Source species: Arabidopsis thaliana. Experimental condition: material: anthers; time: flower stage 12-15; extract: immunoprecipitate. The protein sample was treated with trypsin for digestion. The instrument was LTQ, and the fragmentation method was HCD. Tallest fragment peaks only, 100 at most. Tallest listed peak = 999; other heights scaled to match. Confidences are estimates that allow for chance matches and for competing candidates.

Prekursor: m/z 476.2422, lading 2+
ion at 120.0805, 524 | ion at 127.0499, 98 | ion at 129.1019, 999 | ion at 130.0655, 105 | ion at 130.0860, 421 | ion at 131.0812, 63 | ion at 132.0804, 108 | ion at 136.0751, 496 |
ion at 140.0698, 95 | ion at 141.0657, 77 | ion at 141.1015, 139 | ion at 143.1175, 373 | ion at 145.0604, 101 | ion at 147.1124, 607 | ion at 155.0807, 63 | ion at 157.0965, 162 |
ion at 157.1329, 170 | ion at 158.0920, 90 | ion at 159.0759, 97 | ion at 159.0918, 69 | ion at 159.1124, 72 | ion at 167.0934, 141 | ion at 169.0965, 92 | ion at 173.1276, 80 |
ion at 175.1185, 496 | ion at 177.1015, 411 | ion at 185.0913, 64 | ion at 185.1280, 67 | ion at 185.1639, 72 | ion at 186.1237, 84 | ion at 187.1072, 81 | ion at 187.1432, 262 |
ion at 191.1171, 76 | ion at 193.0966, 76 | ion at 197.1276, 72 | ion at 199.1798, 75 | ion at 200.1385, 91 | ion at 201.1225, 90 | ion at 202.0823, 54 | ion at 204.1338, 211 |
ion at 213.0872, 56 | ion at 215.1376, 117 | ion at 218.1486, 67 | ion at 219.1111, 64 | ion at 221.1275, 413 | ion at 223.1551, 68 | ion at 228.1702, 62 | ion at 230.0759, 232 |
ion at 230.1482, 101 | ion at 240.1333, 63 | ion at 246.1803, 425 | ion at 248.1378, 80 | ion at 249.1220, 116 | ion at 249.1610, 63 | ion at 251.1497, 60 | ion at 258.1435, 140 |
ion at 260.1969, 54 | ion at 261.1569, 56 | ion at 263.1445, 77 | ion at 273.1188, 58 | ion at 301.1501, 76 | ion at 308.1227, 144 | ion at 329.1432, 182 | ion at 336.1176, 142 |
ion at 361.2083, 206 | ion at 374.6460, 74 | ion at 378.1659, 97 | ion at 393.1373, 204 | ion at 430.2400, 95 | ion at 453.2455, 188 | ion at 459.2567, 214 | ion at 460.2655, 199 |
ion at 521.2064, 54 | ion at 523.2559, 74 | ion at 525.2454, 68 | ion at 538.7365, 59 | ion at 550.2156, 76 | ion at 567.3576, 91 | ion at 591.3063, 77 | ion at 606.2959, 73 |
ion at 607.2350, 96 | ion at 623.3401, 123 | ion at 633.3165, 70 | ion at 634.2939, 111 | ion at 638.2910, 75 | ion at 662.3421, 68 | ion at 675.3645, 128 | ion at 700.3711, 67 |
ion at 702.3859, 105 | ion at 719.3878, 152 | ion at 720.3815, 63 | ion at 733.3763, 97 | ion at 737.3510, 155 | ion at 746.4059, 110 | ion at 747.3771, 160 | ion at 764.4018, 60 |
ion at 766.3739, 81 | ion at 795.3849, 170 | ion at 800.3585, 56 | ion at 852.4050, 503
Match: VGD(cam)YVDVK
Conf.: probable
PTMs: carbamidomethylation on D3
Formula: C42H66N10O15
Explained intensity: 33%
Measured neutral mass: 950.470 Da
Stretches of unproven order: Y4-V5
Matched peaks: 129.1019: a2, 130.0860: y1-NH3, 136.0751: imm. Y, 147.1124: y1, 157.0965: b2, 228.1702: y2-H2O, 246.1803: y2, 301.1501: a3, 329.1432: b3, 361.2083: y3, 378.1659: internal-YVD, 393.1373: internal-GD(cam)Y, 550.2156: internal-D(cam)YVD, 623.3401: y5, 795.3849: y6, 852.4050: y7